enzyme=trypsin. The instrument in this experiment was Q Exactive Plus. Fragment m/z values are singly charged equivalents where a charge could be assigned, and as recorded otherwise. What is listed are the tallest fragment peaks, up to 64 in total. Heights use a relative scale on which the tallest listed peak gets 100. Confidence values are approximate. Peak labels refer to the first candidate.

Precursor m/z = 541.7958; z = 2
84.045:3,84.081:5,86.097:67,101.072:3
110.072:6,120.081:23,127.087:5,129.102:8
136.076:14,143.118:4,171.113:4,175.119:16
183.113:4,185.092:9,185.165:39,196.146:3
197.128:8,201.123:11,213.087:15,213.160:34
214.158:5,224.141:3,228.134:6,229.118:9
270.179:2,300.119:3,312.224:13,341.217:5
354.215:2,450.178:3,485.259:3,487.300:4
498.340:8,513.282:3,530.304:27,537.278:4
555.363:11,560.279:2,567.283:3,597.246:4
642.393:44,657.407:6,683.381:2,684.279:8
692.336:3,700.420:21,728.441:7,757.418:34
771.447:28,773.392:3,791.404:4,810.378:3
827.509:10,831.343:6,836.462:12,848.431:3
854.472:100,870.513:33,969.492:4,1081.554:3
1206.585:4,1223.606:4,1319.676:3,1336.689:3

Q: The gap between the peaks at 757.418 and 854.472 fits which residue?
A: The spacing comes out at 97.054. That corresponds to proline (P), residue mass 97.053.

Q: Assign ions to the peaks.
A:
m/z 854.472: y8
m/z 86.097: imm(L/I)
m/z 642.393: y6
m/z 757.418: y7
m/z 175.119: y1
m/z 213.087: internal DP
m/z 836.462: y8-H2O
m/z 201.123: a2
m/z 555.363: y5
m/z 185.092: internal DP-CO
m/z 229.118: b2
m/z 498.340: y4
m/z 969.492: y9
m/z 300.119: internal PDS

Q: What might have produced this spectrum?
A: IDPDSGPLIR (99%)